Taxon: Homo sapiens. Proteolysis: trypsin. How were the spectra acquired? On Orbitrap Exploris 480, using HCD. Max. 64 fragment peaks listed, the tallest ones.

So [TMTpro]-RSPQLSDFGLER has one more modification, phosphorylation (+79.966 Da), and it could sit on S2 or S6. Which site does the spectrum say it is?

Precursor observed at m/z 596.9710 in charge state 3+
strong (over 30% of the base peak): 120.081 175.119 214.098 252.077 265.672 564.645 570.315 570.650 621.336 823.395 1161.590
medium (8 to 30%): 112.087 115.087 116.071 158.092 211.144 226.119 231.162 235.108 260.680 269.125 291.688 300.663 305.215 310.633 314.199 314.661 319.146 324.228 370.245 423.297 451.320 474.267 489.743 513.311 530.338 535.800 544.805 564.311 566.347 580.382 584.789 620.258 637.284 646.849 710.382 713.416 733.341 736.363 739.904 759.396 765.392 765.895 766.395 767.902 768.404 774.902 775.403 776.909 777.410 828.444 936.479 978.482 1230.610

Site assignment: S2 ([TMTpro]-RS[Phospho]PQLSDFGLER). The signal assigned to y7 at 823.395, y8 at 936.479 and y10 at 1161.590 is compatible with S2 and not with S6.

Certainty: 99%
Annotated peaks: 175.119 [y1], 474.267 [y4], 621.336 [y5], 736.363 [y6], 823.395 [y7], 936.479 [y8], 1161.590 [y10], 231.162 [b1^2+], 314.661 [b2^2+], 584.789 [b7^2+], 158.092 [y1-NH3], 1230.610 [y11-H3PO4], 530.338 [b2-H3PO4], 265.672 [b2-H3PO4^2+], 314.199 [b3-H3PO4^2+], 535.800 [b7-H3PO4^2+], 564.311 [parent-H3PO4^3+], 112.087 [immonium R-NH3], 120.081 [immonium F], 305.215 [whole tag], 564.645 [parent-H3PO4^3+ isotope]